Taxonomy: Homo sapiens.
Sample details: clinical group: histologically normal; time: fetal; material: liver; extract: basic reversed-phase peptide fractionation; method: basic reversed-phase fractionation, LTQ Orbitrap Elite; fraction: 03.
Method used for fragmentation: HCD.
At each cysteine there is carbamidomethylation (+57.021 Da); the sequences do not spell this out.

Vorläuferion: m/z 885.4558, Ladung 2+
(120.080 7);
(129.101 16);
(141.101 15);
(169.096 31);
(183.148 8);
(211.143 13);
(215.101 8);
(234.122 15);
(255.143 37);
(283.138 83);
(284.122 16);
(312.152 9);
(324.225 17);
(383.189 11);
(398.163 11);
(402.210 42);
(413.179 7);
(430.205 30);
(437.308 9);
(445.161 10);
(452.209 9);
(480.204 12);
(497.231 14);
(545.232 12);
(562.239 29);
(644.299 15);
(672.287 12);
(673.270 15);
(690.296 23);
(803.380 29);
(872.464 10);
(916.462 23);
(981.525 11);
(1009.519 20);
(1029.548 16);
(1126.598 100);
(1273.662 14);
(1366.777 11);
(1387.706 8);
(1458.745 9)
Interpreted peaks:
  120.080 Imm-F
  141.101 internal PA-CO
  169.096 internal PA
  183.148 internal PL-CO
  211.143 internal PL
  215.101 b2
  255.143 y2
  283.138 internal PAN
  284.122 internal DPA
  312.152 b3
  324.225 internal PLL
  383.189 b4
  398.163 internal DPAN
  402.210 y3
  430.205 internal PANF
  437.308 internal PLLI
  445.161 internal CFH
  480.204 b5-NH3
  497.231 b5
  562.239 y4
  644.299 b6
  673.270 y5-NH3
  690.296 y5
  803.380 y6
  916.462 y7
  1029.548 y8
  1126.598 y9
  1273.662 y10
  1387.706 y11
  1458.745 y12
Candidates, best first:
* VDPANFPLLIQCFHV (99%)
Modifications: only the fixed ones
Explained intensity: 84%
Source protein: Hemoglobin subunit mu (HBM, Q6B0K9)
Species: Homo sapiens
Observed mass: 1768.897 Da